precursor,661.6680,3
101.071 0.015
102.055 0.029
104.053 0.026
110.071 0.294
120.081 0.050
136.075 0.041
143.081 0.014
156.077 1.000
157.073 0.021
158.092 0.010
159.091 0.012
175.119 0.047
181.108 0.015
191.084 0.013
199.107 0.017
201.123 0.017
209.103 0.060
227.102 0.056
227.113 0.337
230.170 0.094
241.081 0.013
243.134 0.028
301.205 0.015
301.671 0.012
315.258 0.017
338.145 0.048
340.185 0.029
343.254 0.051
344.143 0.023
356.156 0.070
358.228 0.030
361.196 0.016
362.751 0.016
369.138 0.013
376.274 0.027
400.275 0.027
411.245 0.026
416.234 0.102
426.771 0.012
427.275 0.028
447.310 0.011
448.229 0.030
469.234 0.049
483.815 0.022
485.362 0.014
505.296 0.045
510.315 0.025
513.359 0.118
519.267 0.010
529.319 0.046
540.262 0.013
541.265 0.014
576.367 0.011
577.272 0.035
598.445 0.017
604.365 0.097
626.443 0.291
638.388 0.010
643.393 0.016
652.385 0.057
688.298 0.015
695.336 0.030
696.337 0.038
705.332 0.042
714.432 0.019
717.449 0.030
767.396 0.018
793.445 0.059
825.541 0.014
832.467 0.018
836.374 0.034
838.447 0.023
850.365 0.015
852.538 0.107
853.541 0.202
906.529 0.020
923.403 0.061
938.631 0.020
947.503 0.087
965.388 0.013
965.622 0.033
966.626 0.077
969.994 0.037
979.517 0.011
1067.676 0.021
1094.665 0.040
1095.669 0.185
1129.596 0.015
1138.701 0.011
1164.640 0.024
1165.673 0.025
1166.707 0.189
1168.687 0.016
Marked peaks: 604.365 b3, 230.170 cleaved tag, 947.503 b6, 923.403 y7, 120.081 immonium F, 175.119 y1, 505.296 b2, 705.332 y5, 577.272 y4, 836.374 y6, 358.228 b1, 717.449 b4, 448.229 y3, 102.055 immonium E, 104.053 immonium M, 361.196 y2, 688.298 y5-NH3, 101.071 immonium Q, 159.091 immonium W, 576.367 a3, 158.092 y1-NH3
Peptide: [TMT6plex]-QFVIDDLSMQESWR
Match confidence: 90%
Elemental formula: C85[13C]4H136N21[15N]O27S | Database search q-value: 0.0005 | Observed mass: 1981.982 Da | Residues the ladder does not order: none

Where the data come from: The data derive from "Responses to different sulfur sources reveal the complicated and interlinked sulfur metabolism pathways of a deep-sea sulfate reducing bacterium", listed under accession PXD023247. Taxonomy: Oceanidesulfovibrio marinus. Protein digestion was performed with trypsin. Measured on Q Exactive Plus (HCD).